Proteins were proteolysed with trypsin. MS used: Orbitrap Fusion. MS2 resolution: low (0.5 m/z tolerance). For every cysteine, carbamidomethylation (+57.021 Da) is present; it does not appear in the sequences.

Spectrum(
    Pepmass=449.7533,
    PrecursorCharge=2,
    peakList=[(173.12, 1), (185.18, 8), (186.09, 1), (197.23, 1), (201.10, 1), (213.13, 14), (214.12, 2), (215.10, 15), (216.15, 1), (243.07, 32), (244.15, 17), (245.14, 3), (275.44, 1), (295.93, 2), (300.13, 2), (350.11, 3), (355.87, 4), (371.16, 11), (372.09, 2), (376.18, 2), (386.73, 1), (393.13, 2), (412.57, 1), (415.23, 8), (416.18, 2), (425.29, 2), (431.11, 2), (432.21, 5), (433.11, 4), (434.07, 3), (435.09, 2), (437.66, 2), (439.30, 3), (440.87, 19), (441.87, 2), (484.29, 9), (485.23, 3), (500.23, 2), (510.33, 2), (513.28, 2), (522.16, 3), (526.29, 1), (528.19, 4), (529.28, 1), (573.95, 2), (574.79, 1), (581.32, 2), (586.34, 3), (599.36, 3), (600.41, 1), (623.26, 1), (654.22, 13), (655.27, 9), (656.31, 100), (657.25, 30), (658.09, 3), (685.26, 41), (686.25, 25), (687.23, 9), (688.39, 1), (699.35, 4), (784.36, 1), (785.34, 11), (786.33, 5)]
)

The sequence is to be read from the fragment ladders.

Precursor neutral mass is 897.492 Da (m/z 449.7533, charge state 2+).

y series, read from the C-terminus, beginning at water plus a proton (19.018):
y 371.16: +352.14 = residues left unassigned
y 484.29: +113.13 = L/I
y 599.36: +115.07 = D
y 656.31: +56.95 = G
y 785.34: +129.03 = E
Remainder from the last y ion to MH+: 113.16 = L/I

With a proton (1.007) as the starting point, the b ladder from the N-terminus reads:
b2 243.07: +242.06 = a gap that could be E + L/I, or K/Q + N
b3 300.13: +57.06 = G
b4 415.23: +115.10 = D
b5 528.19: +112.96 = L/I
The last b ion falls 352.30 short of MH+ minus water, which corresponds to residues left unassigned

Partial sequence: LEGDL[352.14 Da]. L is written for L/I.

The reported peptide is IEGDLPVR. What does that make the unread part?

The gap of 352.14 is PVR, calculated 352.222.
Peptide mass: 897.492 Da (calculated).

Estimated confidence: 99%
Fragment matches: a2 215.10, b2 243.07, b3 300.13, y3 371.16, y3 isotope 372.09, b4 415.23, b4 isotope 416.18, precursor-18(2+) 440.87, y4 484.29, y4 isotope 485.23, b5 528.19, b5 isotope 529.28, y5-18 581.32, y5 599.36, y5 isotope 600.41, y6 656.31, y6 isotope 657.25, y7 785.34, y7 isotope 786.33